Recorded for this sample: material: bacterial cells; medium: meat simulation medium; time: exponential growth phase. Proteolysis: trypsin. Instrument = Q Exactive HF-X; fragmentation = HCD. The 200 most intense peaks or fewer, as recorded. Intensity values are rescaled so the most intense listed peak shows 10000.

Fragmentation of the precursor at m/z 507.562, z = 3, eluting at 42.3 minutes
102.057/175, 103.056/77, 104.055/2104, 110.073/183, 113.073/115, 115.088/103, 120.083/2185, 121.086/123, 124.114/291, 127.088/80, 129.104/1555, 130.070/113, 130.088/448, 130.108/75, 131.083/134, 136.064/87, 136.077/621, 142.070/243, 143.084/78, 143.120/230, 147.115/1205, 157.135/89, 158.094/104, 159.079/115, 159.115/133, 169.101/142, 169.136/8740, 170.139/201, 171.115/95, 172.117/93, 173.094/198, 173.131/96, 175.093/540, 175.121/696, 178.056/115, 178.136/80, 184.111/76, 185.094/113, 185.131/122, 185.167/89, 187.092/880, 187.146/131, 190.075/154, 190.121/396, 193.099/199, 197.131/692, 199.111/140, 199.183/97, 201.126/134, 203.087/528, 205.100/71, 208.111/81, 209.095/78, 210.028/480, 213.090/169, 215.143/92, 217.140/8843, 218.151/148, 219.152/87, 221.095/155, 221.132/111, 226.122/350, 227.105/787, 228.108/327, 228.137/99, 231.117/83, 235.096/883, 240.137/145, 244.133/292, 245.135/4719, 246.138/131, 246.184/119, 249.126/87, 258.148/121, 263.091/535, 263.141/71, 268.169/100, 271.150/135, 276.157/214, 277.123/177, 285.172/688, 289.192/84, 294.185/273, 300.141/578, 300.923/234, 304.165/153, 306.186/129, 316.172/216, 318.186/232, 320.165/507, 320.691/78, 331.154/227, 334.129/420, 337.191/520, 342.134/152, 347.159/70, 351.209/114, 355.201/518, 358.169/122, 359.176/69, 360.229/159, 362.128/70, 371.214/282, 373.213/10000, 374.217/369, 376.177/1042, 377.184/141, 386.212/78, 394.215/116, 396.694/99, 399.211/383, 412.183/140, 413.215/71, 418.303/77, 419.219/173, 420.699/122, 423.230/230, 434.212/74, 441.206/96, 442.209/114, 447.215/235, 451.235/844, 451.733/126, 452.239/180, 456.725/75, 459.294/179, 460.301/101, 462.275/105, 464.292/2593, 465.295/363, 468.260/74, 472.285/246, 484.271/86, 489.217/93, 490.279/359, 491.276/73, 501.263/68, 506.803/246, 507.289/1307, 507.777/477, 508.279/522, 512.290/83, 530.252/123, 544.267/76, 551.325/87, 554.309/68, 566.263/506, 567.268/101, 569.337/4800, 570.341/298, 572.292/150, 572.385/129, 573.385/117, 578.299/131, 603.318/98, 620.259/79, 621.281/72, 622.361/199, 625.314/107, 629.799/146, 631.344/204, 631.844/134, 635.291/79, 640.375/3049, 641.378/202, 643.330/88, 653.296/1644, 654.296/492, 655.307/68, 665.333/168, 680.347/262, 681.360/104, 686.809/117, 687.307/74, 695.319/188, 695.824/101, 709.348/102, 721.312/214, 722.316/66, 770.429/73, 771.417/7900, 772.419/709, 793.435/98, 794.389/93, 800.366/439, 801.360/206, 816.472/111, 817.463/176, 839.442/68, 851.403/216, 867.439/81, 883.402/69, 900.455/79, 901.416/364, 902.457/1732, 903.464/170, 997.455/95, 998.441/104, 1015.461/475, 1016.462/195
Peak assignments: Imm-E at 102.057; Imm-M at 104.055; Imm-F at 120.083; Imm-F iso1 at 121.086; y1-17 at 158.094; y1 at 175.121; y3(2+) at 226.122; a2 at 235.096; b2 at 263.091; y2 at 304.165; y3-17 at 434.212; y7-18(2+) at 442.209; y3 at 451.235; y3 iso1 at 452.239; y4 at 566.263; y4 iso1 at 567.268; b5 at 620.259; y10-17(2+) at 621.281; y10(2+) at 629.799; y5-18 at 635.291; y5 at 653.296; y5 iso1 at 654.296; y11-17(2+) at 686.809; y11-17(2+) iso1 at 687.307; y11(2+) at 695.319; y11(2+) iso1 at 695.824; b6 at 721.312; b6 iso1 at 722.316; y6 at 800.366; y7-18 at 883.402; y7 at 901.416; y8-18 at 997.455; y8-17 at 998.441; y8 at 1015.461; y8 iso1 at 1016.462
Matches:
1. MMDKNTFSDFER (confidence 90%)
Formula: C64H97N17O22S2 | Source protein: YdhG-like domain-containing protein (KIJ07_01085, A0ABS7V0X7) | Position in protein: 1-12 | Species: Leuconostoc gelidum
Probably co-isolated: LMMAPVPEK (2+, m/z 508.28): y1 at 147.115; b2 at 245.135; y2 at 276.157; y3 at 373.213; b3 at 376.177; b4 at 447.215; y4 at 472.285; b5 at 544.267; y5 at 569.337; y6 at 640.375; y7 at 771.417; y8 at 902.457